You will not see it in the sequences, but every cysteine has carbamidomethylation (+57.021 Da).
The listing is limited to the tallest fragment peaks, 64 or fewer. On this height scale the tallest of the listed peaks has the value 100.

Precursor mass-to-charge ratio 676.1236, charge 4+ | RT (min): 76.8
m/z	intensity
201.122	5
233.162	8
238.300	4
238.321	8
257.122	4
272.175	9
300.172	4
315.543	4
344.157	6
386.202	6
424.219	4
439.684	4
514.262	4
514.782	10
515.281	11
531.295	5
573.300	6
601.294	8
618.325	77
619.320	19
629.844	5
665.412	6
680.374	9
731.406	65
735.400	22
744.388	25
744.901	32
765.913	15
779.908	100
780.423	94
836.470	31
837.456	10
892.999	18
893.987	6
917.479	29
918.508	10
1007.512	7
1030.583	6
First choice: KYIFIDEVHITQALLWLSQQQK (0.99)
Modifications: none
Elemental formula: C127H197N31O34
Theoretical neutral mass: 2700.4639 Da
Backbone bonds with an ion: 12 of 21
Precursor neutral mass: 2700.465 Da
Assignments: y4 (531.295), y5 (618.325), y6 (731.406), y7 (917.479), y8 (1030.583), b5 (665.412), b6 (780.423), b9^2+ (573.300), b10^2+ (629.844), b11^2+ (680.374), b12^2+ (744.388), b13^2+ (779.908), b14^2+ (836.470), b15^2+ (892.999), y3-NH3 (386.202), y4-NH3 (514.262), y5-NH3 (601.294), b12-H2O^2+ (735.400), internal LS (201.122), internal QQ (257.122), internal LW-CO (272.175), internal LW (300.172), internal SQQ (344.157)

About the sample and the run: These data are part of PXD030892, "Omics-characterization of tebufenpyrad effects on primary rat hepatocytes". Organism of origin: Rattus norvegicus. The study examines how the pesticide and mitochondrial complex I inhibitor tebufenpyrad affects liver cells using proteomics. Primary rat hepatocytes were exposed for 24 hours to tebufenpyrad or a DMSO solvent control in triplicate, and both cell lysates and culture media (secretome) were analysed. Recorded for this sample: treatment: vehicle (DMSO); dose: 0 µM (1% DMSO); time: 24 h. Proteins were proteolysed with trypsin. MS/MS acquired on Q Exactive.